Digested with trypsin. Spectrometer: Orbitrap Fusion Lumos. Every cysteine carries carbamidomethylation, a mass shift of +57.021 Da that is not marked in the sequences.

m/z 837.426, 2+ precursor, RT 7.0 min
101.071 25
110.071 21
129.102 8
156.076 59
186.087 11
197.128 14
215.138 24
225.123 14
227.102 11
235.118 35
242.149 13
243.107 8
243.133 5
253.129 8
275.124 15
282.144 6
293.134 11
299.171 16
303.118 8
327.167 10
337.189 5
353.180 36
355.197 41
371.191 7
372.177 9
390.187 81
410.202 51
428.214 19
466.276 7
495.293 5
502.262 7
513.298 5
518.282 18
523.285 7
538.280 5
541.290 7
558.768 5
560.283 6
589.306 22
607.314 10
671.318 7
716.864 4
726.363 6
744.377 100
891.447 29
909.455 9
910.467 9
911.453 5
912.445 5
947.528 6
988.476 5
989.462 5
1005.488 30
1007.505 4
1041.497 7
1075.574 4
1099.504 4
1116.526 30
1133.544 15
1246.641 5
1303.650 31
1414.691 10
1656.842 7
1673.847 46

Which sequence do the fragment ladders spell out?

Precursor at m/z 837.426 and 2+, hence neutral mass 1672.837 Da.

y fragments, read from the C-terminus, starting with one water and one proton (19.018):
y1 156.076: +137.058 = H
y2 293.134: +137.058 = H
y3 390.187: +97.053 = P
y4 518.282: +128.095 = K
y6 744.377: +226.095 = a gap that fits E + P (order open)
y7 891.447: +147.070 = F
y8 1005.488: +114.041 = N
y9 1133.544: +128.056 = Q
y11 1303.650: +170.106 = a gap that fits A + V, or G + L/I (order open)
From the final y ion to the full peptide (MH+): 370.19 = a stretch of undetermined residues

Take a proton (1.007) as the start and read the b series from the N-terminus:
b2 243.133: +242.126 = a gap that fits E + L/I, or K + N (order open)
b3 371.191: +128.058 = Q
b4 428.214: +57.023 = G

b 428.214 plus y 1133.544 differs from the neutral mass plus two protons by 113.09 = L/I

Sequence with mass gaps: <gap 242.126>QGLQNF<gap 226.095>KPHH. L is written for L/I.

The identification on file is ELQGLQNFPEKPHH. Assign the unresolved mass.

Gap 242.126 -> EL (242.127)
Gap 226.095 -> PE (226.095)
Its calculated mass is 1672.832 Da, and the precursor gives 1672.837.

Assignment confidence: 99%
Fragment matches: y6 at 744.377 | y3 at 390.187 | y1 at 156.076 | b4-H2O at 410.202 | int. PEK at 355.197 | b3-H2O at 353.180 | int. PH at 235.118 | y11 at 1303.650 | y9-NH3 at 1116.526 | y8 at 1005.488 | y7 at 891.447 | immonium Q at 101.071 | a2 at 215.138 | int. PEKPH at 589.306 | immonium H at 110.071 | b4 at 428.214 | y4 at 518.282 | int. LQG at 299.171 | y9 at 1133.544 | y2-H2O at 275.124 | b2-H2O at 225.123 | int. LQ at 242.149 | int. QG at 186.087 | y2 at 293.134 | int. PE at 227.102 | y12-NH3 at 1414.691 | y3-H2O at 372.177 | int. QN at 243.107 | b3 at 371.191 | b5-H2O at 523.285 | int. FPEK at 502.262 | y6-H2O at 726.363 | b2 at 243.133 | y9-NH3++ at 558.768 | int. PEK-H2O at 337.189